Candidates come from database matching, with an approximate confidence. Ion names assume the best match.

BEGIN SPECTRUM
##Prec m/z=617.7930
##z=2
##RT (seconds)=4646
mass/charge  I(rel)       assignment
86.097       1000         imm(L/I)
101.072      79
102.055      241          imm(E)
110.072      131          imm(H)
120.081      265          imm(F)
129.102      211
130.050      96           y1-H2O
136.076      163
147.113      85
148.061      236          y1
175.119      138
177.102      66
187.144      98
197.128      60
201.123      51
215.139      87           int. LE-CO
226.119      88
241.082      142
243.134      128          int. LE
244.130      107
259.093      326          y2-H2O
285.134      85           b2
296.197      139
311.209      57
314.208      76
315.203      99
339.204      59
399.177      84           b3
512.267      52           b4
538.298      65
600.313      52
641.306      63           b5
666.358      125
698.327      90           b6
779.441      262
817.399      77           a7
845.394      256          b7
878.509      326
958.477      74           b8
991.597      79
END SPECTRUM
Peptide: FHNLEGFLEE (almost certain, 99%)
PTMs: none
Elemental formula: C57H79N13O18
Calculated monoisotopic mass: 1233.5666 Da
Precursor error: +3.9 ppm
Matched intensity: 56%
Bond coverage: 8 of 9
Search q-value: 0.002
Organism: Homo sapiens
Termini: one end was not made by the enzyme

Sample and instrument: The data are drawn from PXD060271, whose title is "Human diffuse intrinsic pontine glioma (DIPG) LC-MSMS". Organism(s): Homo sapiens. The sample: material: cells; extract: anti-Flag immunoprecipitation. Digested with trypsin. Acquisition: HCD on Q Exactive HF.